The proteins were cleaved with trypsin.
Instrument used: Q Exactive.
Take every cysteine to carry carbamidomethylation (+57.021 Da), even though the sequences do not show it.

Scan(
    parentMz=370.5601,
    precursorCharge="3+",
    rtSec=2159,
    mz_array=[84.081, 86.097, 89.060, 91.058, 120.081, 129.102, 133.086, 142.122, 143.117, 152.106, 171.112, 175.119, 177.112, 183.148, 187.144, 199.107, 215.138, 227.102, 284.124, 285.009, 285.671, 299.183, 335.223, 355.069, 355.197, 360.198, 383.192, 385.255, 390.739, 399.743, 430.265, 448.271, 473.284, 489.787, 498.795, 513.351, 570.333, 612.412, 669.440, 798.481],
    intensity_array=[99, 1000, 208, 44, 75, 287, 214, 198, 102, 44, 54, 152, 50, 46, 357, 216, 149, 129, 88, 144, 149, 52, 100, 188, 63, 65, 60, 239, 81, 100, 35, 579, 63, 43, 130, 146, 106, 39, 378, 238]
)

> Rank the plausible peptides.
ITPEGVKPIR (confidence 0.99)

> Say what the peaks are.
86.10 immonium L/I; 448.27 y8²⁺; 669.44 y6; 187.14 a2; 385.26 y3; 798.48 y7; 199.11 TP internal; 175.12 y1; 215.14 b2; 513.35 y4; 498.80 y9²⁺; 227.10 PE internal; 335.22 y6²⁺; 399.74 y7²⁺; 84.08 immonium K-NH3; 284.12 PEG internal; 390.74 y7-H2O²⁺; 383.19 PEGV internal; 171.11 TP-CO internal; 299.18 y8³⁺; 489.79 y9-H2O²⁺; 612.41 y5